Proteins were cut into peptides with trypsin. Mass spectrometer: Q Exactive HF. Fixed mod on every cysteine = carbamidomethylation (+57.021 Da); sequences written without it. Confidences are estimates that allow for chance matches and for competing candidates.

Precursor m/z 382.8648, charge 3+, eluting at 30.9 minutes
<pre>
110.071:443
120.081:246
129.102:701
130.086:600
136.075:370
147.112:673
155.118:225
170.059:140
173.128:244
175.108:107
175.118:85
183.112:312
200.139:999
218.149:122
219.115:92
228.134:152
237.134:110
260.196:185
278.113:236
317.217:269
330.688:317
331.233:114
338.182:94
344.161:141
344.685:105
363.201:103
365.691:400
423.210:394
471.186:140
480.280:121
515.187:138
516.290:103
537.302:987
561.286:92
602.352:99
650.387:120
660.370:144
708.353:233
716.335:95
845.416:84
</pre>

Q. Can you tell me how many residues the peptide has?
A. Number of residues: 10.

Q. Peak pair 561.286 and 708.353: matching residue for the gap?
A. Gap: 147.067 | Match: phenylalanine (F) | Residue mass: 147.068

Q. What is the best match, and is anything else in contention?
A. TTVHFDDLAK, 0.99

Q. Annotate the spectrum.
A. 110.07 immonium H | 120.08 immonium F | 129.10 y1-H2O+ | 130.09 y1-NH3+ | 147.11 y1+ | 175.11 a2+ | 200.14 y2-H2O+ | 218.15 y2+ | 331.23 y3+ | 338.18 internal-TVH | 423.21 y7++ | 515.19 internal-HFDD | 561.29 y5+ | 708.35 y6+ | 845.42 y7+

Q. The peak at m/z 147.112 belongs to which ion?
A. The signal at m/z 147.112 corresponds to y1+, namely the last residue (K), charge 1+.